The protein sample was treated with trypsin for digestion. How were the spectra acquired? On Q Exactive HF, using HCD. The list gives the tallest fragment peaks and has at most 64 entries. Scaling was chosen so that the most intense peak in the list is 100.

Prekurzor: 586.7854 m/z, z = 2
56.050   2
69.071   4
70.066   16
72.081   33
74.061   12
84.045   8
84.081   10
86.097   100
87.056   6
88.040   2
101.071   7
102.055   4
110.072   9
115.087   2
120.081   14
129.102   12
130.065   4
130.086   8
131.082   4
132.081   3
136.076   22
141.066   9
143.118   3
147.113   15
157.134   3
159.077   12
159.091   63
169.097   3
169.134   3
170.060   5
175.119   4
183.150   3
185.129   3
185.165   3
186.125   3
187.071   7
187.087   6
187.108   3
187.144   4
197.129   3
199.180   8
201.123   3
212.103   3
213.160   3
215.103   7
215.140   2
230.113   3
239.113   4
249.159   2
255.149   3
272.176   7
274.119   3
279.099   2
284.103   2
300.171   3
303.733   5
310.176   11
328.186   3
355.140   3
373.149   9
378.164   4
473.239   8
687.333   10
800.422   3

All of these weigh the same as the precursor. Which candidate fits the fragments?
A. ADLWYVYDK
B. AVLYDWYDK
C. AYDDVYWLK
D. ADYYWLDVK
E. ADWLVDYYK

(E)
b and y ions that find a matching peak: 3 for A, 1 for B, 1 for C, 2 for D and 7 for E.

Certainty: very strong
Fragment matches: Imm-L/I (86.097), Imm-W (159.091), Imm-V (72.081), Imm-Y (136.076), y1+ (147.113), y1-H2O+ (129.102), a2+ (159.077), y2+ (310.176), y5+ (687.333), Imm-K-NH3 (84.081), b3+ (373.149), y1-NH3+ (130.086), y3+ (473.239), VD internal (215.103), WL-CO internal (272.176), b2+ (187.071), VDY internal (378.164), LV internal (213.160), VD-CO internal (187.108), LVD internal (328.186), b3-H2O+ (355.140), LV-CO internal (185.165), y6+ (800.422), WL internal (300.171), DY internal (279.099), Imm-D (88.040)